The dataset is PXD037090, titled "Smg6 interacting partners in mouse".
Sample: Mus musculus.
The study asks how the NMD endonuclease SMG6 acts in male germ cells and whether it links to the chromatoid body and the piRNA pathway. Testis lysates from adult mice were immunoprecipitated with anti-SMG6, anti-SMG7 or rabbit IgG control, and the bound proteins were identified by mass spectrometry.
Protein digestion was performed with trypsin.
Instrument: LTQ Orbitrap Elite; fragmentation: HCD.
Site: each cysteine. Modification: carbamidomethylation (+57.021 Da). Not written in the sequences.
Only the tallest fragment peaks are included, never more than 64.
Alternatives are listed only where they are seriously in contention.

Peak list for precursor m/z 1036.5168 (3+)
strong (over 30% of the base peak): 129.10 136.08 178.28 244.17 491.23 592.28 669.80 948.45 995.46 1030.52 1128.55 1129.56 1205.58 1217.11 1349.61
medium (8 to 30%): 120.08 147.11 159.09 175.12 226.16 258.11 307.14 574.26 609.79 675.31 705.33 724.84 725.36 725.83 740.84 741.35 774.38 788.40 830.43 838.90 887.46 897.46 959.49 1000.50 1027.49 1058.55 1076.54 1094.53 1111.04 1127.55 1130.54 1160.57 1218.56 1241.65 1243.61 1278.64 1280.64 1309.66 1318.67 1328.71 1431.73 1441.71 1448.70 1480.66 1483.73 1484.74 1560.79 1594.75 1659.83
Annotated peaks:
491.23 y4
129.10 y1-H2O
592.28 y5
1205.58 y10
1349.61 b13
1217.11 y21 2+
948.45 y8
1030.52 parent-H2O 3+
1160.57 y20 2+
788.40 b8
675.31 b7
1111.04 y19 2+
1076.54 y9
887.46 b9
609.79 b12 2+
1218.56 b12
147.11 y1
724.84 b14 2+
1318.67 y11
1431.73 y12
1560.79 y13
830.43 y14 2+
838.90 b16 2+
307.14 y2
1309.66 y23 2+
774.38 b15 2+
574.26 y5-H2O
Proposed peptide: ATMDAGKLVSDEMVVELIEKNLETPSCK, probability 0.99
Protein's organism: Mus musculus